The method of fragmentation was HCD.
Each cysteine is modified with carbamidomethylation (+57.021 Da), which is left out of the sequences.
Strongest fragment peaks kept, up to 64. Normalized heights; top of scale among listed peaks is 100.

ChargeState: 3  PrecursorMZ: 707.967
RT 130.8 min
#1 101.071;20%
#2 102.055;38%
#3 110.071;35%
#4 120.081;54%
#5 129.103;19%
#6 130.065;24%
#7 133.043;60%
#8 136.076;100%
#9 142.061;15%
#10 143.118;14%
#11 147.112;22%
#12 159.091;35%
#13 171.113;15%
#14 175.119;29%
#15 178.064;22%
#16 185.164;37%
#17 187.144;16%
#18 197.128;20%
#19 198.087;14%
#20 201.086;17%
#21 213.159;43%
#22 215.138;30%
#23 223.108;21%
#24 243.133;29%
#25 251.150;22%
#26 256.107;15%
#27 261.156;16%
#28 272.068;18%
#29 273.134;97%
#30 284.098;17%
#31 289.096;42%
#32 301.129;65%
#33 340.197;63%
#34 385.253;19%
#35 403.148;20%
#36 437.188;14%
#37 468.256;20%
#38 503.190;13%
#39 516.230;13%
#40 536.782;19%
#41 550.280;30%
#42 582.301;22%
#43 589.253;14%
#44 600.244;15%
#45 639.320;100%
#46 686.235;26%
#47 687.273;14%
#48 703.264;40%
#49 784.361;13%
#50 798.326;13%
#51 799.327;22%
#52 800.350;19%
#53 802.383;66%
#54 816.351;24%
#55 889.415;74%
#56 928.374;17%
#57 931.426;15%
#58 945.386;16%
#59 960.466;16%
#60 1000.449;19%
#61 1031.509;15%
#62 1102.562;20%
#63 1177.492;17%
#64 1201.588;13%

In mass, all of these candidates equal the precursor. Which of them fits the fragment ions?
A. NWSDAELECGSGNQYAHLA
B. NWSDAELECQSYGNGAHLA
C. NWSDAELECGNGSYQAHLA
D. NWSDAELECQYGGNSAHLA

Answer: B
Compare the matched b and y ions: 9 for A, 13 for B, 9 for C and 9 for D.

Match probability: 0.99
Annotation: y3 at 340.20, y5 at 468.26, y6 at 582.30, y7 at 639.32, y8 at 802.38, y9 at 889.42, y11 at 1177.49, y11 2+ at 589.25, b2 at 301.13, b4 at 503.19, b6 at 703.26, b7 at 816.35, b8 at 945.39, y10-NH3 at 1000.45, b6-NH3 at 686.24, b7-NH3 at 799.33, b8-NH3 at 928.37, a2 at 273.13, int. AE at 201.09, int. EL-CO at 215.14, int. EL at 243.13, int. HL at 251.15, int. CQ at 289.10, int. SDAE at 403.15, Imm-Q at 101.07, Imm-E at 102.06, Imm-H at 110.07, Imm-C(cam) at 133.04, Imm-Y at 136.08, Imm-W at 159.09